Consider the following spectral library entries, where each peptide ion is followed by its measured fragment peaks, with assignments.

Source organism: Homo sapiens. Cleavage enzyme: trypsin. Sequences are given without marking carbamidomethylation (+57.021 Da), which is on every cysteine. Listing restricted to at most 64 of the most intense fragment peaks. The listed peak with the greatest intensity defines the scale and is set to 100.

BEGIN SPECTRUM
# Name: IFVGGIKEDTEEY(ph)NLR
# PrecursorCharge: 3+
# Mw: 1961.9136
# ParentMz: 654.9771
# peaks
	219.150 2
	233.163 3 "a2"
	245.131 1
	261.164 3 "b2"
	355.074 3
	357.567 2
	442.529 3
	447.284 3
	451.736 4
	456.497 3
	474.739 4
	502.342 3
	502.643 3
	520.943 3
	566.329 4
	569.220 3
	585.246 2
	595.862 3
	603.255 2
	606.281 4
	617.986 4
	645.272 10 "y4"
	645.337 2
	671.775 4
	688.793 8 "y10²⁺"
	699.364 2
	713.878 2
	716.135 2
	732.367 2
	757.318 3
	770.326 2
	774.313 12 "y5"
	775.350 5
	782.408 2
	802.897 3
	803.910 3
	807.851 1
	812.378 3
	830.408 2
	842.877 8 "y14-H2O²⁺"
	843.440 4
	845.499 2
	851.345 2
	851.665 1
	852.922 4
	856.134 2
	903.360 3 "y6"
	911.455 1
	917.983 2
	925.507 2
	925.948 3
	961.381 1
	1004.417 3 "y7"
	1042.546 2 "b10-H2O"
	1061.600 2
	1120.390 2
	1248.473 2 "y9"
	1249.490 4
	1298.473 3
	1376.575 18 "y10"
	1586.692 11 "y13-NH3"
	1603.698 67 "y13"
	1702.767 100 "y14"
	1849.836 38 "y15"
END SPECTRUM
Match probability: 0.99